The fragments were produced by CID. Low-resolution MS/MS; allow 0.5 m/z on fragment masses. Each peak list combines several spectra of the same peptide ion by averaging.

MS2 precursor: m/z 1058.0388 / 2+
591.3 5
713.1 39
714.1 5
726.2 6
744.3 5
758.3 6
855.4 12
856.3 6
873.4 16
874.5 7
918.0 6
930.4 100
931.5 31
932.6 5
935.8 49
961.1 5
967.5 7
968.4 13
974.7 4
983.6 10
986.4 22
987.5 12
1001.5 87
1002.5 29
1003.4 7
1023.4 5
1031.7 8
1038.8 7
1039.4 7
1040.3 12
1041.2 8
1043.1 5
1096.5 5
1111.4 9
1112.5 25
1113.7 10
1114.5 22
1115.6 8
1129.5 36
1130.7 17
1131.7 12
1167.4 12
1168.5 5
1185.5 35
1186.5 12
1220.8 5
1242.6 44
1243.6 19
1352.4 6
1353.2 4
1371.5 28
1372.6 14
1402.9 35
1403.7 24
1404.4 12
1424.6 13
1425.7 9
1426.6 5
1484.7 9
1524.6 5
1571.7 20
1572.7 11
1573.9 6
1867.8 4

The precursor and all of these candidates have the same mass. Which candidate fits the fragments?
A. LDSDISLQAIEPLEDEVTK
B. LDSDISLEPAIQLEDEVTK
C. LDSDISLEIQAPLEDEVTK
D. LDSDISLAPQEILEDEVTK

Option: C; peptide: LDSDISLEIQAPLEDEVTK. Matching b and y ions: 11 for A, 12 for B, 15 for C and 9 for D.

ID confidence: 99%
Peaks accounted for:
y5	591.3
b7-18	726.2
b7	744.3
b8-18	855.4
b8	873.4
b8 13C	874.5
y8	930.4
y8 13C	931.5
b9-18	968.4
b9	986.4
b9 13C	987.5
y9	1001.5
y9 13C	1002.5
b10-18	1096.5
y10-18	1111.4
y10-17	1112.5
y10-17 13C	1113.7
b10	1114.5
b10 13C	1115.6
y10	1129.5
y10 13C	1130.7
b11	1185.5
b11 13C	1186.5
y11	1242.6
y11 13C	1243.6
y12	1371.5
y12 13C	1372.6
y13	1484.7
b14	1524.6
y14	1571.7
y14 13C	1572.7
b17	1867.8